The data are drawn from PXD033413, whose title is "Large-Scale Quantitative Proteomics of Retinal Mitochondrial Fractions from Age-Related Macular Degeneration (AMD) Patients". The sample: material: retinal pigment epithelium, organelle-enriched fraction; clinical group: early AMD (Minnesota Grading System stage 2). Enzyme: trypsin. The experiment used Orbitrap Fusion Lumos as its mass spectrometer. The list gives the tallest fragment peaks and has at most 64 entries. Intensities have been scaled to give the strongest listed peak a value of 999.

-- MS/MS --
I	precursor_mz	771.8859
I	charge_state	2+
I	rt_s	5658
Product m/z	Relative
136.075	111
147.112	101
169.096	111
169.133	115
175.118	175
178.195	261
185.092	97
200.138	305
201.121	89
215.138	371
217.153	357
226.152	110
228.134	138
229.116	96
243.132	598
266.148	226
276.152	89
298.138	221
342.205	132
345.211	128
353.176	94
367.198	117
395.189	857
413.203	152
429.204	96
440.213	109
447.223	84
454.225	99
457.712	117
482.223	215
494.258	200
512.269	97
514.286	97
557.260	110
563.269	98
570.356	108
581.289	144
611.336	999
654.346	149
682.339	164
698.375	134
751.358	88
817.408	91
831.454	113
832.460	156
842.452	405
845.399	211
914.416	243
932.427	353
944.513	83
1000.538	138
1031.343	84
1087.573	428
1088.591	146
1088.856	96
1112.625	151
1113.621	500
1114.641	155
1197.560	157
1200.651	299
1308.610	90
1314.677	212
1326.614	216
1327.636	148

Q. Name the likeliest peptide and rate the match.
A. LEEGGPVYSPPAEVV [99%]

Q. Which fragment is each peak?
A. 217.153: y2, 514.286: y5, 611.336: y6, 698.375: y7, 243.132: b2, 429.204: b4, 682.339: b7, 845.399: b8, 932.427: b9, 1197.560: b12, 1326.614: b13, 914.416: b9-H2O, 1308.610: b13-H2O, 215.138: a2, 654.346: a7, 817.408: a8, 266.148: int(PPA), 298.138: int(PAE), 395.189: int(PPAE), 447.223: int(PVYS), 494.258: int(PPAEV), 136.075: imm. Y